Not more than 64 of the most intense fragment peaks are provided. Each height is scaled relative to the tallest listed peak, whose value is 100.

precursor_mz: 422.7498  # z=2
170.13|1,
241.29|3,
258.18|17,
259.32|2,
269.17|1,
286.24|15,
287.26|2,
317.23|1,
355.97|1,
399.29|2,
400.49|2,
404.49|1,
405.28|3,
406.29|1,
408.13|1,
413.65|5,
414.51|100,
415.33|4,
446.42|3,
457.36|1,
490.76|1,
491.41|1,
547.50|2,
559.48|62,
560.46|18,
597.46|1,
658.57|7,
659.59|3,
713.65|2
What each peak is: [(446.42, "y4"), (559.48, "y5"), (658.57, "y6"), (286.24, "b2"), (399.29, "b3"), (258.18, "a2"), (560.46, "y5 isotope"), (659.59, "y6 isotope")]
Putative IDs: {"WVLEIGK": 0.99}
Elemental formula: C41H65N9O10 | Monoisotopic mass: 843.4854 Da | Precursor mass error: -0.5 ppm | Explained intensity: 48% | Bond coverage: 3 of 6 | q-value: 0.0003 | Observed mass: 843.485 Da | Order taken from the database: E4-K7

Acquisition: In terms of species, the sample is from Selaginella moellendorffii. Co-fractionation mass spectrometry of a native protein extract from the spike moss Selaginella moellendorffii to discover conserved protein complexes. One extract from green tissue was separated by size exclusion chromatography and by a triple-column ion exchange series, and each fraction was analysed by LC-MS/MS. Sample details: run type: fraction series; material: green tissue; extract: native protein extract, size exclusion chromatography; fraction: SEC fraction 20. Digestion protease: trypsin. Tandem mass spectra were obtained on Orbitrap Fusion Lumos. Fragment masses are of low resolution, good to about 0.5 m/z.